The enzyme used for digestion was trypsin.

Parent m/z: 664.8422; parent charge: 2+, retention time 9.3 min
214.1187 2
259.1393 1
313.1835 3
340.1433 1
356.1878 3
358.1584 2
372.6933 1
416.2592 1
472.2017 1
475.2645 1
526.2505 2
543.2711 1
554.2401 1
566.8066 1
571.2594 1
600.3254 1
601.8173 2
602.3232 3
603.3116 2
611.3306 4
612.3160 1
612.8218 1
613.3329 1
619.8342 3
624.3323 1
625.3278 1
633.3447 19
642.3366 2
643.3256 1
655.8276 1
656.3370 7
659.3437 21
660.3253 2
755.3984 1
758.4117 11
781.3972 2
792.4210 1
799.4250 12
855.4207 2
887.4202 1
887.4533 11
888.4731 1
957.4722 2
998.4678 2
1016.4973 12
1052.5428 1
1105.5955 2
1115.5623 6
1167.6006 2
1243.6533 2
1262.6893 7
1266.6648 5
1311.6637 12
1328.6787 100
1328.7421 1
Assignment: VNVEEVGGEALGR
Posterior probability: 99%
Modifications: none; Chemical formula: C55H93N17O21; Calculated mass: 1327.6732 Da; Mass error: -2.5 ppm; Intensity explained: 59%; Backbone bonds with an ion: 7 of 12; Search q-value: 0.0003; Measured neutral mass: 1327.670 Da
Fragment annotation: b2 214.1187, b3 313.1835, int(VEE) 358.1584, y4 416.2592, int(NVEE) 472.2017, b5-NH3 554.2401, y6 602.3232, y7 659.3437, y8 758.4117, y9 887.4533, y10 1016.4973, y11 1115.5623, parent 1328.6787